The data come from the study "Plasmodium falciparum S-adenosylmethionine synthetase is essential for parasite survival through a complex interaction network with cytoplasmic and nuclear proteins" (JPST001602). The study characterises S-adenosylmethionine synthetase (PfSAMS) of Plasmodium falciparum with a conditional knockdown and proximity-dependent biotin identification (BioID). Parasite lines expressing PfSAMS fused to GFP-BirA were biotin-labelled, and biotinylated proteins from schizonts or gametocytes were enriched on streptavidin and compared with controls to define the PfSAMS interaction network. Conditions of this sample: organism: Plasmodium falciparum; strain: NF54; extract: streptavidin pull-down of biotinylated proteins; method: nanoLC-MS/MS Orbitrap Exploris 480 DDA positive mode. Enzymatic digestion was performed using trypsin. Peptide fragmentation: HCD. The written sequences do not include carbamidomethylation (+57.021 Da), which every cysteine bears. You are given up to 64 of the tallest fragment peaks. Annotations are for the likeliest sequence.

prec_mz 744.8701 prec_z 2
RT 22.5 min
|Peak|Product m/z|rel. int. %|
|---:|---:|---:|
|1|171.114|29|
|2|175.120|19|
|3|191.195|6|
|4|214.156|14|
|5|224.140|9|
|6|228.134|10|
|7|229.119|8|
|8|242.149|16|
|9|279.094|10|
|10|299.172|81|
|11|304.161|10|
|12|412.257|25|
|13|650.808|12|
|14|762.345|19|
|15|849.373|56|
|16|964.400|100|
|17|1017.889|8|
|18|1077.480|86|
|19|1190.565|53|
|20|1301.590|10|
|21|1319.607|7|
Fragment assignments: [(964.400, "y8"), (1077.480, "y9"), (299.172, "b3"), (849.373, "y7"), (1190.565, "y10"), (171.114, "b2"), (412.257, "b4"), (762.345, "y6"), (175.120, "y1"), (242.149, "internal-QL"), (214.156, "internal-QL-CO"), (650.808, "y11-H2O++"), (304.161, "y2"), (228.134, "internal-VQ"), (1301.590, "y11-NH3"), (229.119, "internal-LD")]
Likeliest peptide: AVQLLDSSNQEER, probability 0.99
PTMs: none | Formula: C60H101N19O25 | Error: +2.7 ppm | Intensity explained: 93% | Bond coverage: 8 of 12 | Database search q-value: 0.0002 | Residues the ladder does not order: A1-V2, S8-E11